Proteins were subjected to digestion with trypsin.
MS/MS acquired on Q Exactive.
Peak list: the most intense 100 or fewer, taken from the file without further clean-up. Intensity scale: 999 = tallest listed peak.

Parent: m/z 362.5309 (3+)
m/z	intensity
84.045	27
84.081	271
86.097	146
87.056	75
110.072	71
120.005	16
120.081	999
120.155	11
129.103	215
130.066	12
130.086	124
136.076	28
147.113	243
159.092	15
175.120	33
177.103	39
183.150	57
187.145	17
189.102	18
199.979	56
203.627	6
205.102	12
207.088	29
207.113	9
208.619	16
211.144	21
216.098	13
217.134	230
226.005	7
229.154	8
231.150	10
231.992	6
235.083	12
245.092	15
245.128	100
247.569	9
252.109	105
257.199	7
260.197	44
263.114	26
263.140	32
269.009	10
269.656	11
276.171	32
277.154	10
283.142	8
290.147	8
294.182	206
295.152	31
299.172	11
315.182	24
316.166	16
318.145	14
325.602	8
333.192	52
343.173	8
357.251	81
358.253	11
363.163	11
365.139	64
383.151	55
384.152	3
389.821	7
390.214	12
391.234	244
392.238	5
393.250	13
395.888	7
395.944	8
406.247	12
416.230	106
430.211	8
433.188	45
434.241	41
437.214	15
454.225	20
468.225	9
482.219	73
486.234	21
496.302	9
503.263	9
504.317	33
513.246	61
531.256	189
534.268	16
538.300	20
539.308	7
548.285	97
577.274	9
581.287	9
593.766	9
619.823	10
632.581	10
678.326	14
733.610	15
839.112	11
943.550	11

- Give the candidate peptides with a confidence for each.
  KGFTNFPFK [secure]

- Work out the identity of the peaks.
  84.081 -> imm(K-NH3) | 87.056 -> imm(N) | 120.081 -> imm(F) | 129.103 -> y1-H2O | 130.086 -> y1-NH3 | 147.113 -> y1 | 208.619 -> b4-H2O²⁺ | 216.098 -> int. TN | 217.134 -> int. FP-CO | 245.128 -> int. FP | 269.656 -> y4²⁺ | 276.171 -> y2-H2O | 277.154 -> y2-NH3 | 294.182 -> y2 | 315.182 -> b3-H2O | 316.166 -> b3-NH3 | 333.192 -> b3 | 391.234 -> y3 | 392.238 -> y3 iso1 | 406.247 -> a4 | 416.230 -> b4-H2O | 434.241 -> b4 | 531.256 -> b5-NH3 | 538.300 -> y4 | 539.308 -> y4 iso1 | 548.285 -> b5 | 678.326 -> b6-NH3
Likely co-fragmented peptide: HNMVVFPLK/3 at m/z 362.20, with 252.109 -> b2 | 260.197 -> y2 | 357.251 -> y3 | 383.151 -> b3 | 482.219 -> b4 | 504.317 -> y4 | 581.287 -> b5